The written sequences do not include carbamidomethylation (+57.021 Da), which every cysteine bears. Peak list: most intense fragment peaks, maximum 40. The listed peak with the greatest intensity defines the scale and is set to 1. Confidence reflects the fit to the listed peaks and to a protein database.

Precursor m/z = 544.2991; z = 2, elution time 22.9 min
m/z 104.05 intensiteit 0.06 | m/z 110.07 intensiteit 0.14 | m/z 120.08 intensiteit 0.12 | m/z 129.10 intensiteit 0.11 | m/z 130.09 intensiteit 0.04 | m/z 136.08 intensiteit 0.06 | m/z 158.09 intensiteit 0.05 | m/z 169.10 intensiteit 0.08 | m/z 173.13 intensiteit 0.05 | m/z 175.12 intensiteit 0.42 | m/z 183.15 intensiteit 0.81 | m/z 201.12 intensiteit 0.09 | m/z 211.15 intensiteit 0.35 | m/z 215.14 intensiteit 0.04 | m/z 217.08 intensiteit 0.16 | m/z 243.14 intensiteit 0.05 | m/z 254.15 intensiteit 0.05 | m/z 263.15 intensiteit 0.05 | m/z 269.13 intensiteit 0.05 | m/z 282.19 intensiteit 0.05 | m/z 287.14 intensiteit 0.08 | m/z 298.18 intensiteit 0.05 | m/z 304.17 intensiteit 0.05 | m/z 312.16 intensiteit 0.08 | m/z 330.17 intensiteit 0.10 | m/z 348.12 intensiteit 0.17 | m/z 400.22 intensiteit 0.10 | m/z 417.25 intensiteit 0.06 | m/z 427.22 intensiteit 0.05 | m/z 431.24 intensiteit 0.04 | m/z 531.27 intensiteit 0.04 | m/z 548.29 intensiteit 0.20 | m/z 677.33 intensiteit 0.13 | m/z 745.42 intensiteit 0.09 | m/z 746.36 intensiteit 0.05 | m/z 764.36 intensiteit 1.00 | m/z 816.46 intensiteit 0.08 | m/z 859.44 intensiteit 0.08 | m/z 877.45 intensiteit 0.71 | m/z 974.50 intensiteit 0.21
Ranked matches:
  IPLSEMLER 99%
PTMs: none; Chemical formula: C47H82N12O15S; Calculated monoisotopic mass: 1086.5743 Da; Error: +8.6 ppm; Share of listed intensity explained: 80%; Precursor neutral mass: 1086.584 Da; Residues whose order the peaks leave open: none
Peak annotations:
imm(M) 104.05
y(1)-17 158.09
y(1) 175.12
a(2) 183.15
internal LS 201.12
b(2) 211.15
internal SE 217.08
internal LE 243.14
y(2)-17 287.14
y(2) 304.17
y(5)-18^2 330.17
internal SEM 348.12
y(3)-17 400.22
y(3) 417.25
internal PLSE 427.22
y(4)-17 531.27
y(4) 548.29
y(5) 677.33
y(6) 764.36
y(7)-18 859.44
y(7) 877.45
y(8) 974.50

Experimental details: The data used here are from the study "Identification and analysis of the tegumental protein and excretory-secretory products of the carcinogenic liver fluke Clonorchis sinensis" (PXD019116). Species in the dataset: Rattus norvegicus and Clonorchis sinensis. Experimental condition: time: adult stage. Digestion protease: trypsin. Measured on LTQ Orbitrap Elite.